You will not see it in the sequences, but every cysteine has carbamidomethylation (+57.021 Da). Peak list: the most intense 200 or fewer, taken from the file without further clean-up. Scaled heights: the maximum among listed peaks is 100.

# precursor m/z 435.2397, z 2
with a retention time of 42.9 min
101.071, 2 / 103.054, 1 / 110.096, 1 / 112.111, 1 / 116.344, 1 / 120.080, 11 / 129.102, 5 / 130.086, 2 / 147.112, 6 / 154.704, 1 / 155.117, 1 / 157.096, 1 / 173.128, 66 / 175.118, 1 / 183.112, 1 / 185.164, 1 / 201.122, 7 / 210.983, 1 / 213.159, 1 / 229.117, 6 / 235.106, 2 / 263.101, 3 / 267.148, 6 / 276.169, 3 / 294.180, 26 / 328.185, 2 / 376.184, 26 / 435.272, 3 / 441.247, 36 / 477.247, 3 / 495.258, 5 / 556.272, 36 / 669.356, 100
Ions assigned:
147.112 → y1
294.180 → y2
441.247 → y3
556.272 → y4
669.356 → y5
201.122 → b2
129.102 → y1-H2O
130.086 → y1-NH3
276.169 → y2-H2O
183.112 → b2-H2O
173.128 → a2
185.164 → int(VL-CO)
213.159 → int(VL)
229.117 → int(LD)
235.106 → int(DF-CO)
263.101 → int(DF)
328.185 → int(VLD)
376.184 → int(LDF)
120.080 → imm. F
First choice: TVLDFFK, high
Modifications: none; Chemical formula: C43H64N8O11; Mass error: -5.3 ppm; Bond coverage: 5 of 6; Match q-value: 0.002; From protein: ABC transporter domain-containing protein (PPAR00522_LOCUS490, A0A7S0UP19); Protein positions: 454-460; Neutral mass: 868.465 Da; Residues the ladder does not order: T1-V2

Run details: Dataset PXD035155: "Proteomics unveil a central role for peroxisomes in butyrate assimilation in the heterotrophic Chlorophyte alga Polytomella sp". The sample originates from Polytomella sp. SAG 198.80. Sample conditions: strain: SAG 198.80; material: cells; medium: HAP medium with acetate (1 gC/L); time: exponential growth phase. Protein digestion was performed with trypsin. Instrument = Q Exactive HF.